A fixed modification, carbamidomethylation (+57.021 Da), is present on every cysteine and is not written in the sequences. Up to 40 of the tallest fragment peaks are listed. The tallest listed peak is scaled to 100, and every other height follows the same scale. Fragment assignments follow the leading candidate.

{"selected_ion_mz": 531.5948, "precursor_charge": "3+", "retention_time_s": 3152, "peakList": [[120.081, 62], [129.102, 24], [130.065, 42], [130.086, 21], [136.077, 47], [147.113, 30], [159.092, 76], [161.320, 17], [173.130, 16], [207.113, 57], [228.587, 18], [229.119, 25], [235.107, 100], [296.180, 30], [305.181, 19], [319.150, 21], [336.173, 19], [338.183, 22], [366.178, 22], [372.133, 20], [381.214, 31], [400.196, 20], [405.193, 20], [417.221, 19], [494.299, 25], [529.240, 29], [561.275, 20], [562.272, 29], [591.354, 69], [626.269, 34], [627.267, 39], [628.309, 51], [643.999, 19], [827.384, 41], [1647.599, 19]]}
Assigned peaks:
147.113	y1+
381.214	y3+
494.299	y4+
591.354	y5+
296.180	y5++
400.196	b3+
529.240	b4+
628.309	b5+
129.102	y1-H2O+
130.086	y1-NH3+
366.178	int. VHE
120.081	immonium F
136.077	immonium Y
Sequences that fit:
#1 YVHEVMENPLFSK, probability 99%
PTMs: none; Molecular formula: C73H109N17O21S; Error: -4.9 ppm; Backbone bonds with an ion: 7 of 12; Protein: Mannitol 2-dehydrogenase (AO090011000230, Q2U100); Species: Aspergillus oryzae; Precursor neutral mass: 1591.763 Da; Stretches of unproven order: Y1-H3, M6-N8, F11-S12

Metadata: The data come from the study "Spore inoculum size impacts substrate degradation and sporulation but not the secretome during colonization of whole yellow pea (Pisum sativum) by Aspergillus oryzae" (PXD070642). Species in the dataset: Lathyrus oleraceus and Aspergillus oryzae RIB40. Sample details: material: aqueous extract of colonized pea; time: 7 days; medium: whole yellow pea (solid-state fermentation). Proteins were cut into peptides with trypsin. The peptides were measured on Orbitrap Exploris 480.